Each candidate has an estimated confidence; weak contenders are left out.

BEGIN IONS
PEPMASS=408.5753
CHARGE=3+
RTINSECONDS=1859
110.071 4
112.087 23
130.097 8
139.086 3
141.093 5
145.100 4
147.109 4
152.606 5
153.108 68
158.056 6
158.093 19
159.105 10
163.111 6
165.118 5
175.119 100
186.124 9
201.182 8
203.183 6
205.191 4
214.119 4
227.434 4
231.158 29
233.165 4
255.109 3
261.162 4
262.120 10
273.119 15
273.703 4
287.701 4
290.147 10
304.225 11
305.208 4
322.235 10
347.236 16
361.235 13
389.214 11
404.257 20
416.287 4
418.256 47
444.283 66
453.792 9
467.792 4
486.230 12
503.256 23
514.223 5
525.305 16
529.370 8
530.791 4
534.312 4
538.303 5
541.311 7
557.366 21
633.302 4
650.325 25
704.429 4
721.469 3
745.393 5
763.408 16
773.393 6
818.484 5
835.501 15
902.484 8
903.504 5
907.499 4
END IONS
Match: [+304.2054]-RLFNVDR 0.99
PTMs: an iTRAQ 8-plex tag on the N-terminus | Chemical formula: C47[13C]7H90N17[15N]O14 | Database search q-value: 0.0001 | Protein: Proteasome subunit alpha type (PSMA3, A0A452EWR7) | Species: Capra hircus | Residues whose order the peaks leave open: none
Annotated peaks: y1 at 175.119, y2 at 290.147, y3 at 389.214, y4 at 503.256, y5 at 650.325, y6 at 763.408, b1^2 at 231.158, b2^2 at 287.701, b3 at 721.469, b3^2 at 361.235, b4 at 835.501, b4^2 at 418.256, b5^2 at 467.792, b6^2 at 525.305, y1-NH3 at 158.093, y2-NH3 at 273.119, y4-NH3 at 486.230, y5-NH3 at 633.302, y6-H2O at 745.393, b2-NH3 at 557.366, b3-NH3 at 704.429, b4-NH3 at 818.484, internal NV-CO at 186.124, internal NV at 214.119, internal LF-CO at 233.165, internal LF at 261.162, internal FN at 262.120, imm(R-NH3) at 112.087

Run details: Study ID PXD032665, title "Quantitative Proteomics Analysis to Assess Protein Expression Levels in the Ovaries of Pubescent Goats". The sample comes from Capra hircus. Sample conditions: strain: Anhui white goat; material: ovary; itraq mix: prepubertal and pubertal ovaries. Cleaved with trypsin. Source instrument: Q Exactive HF.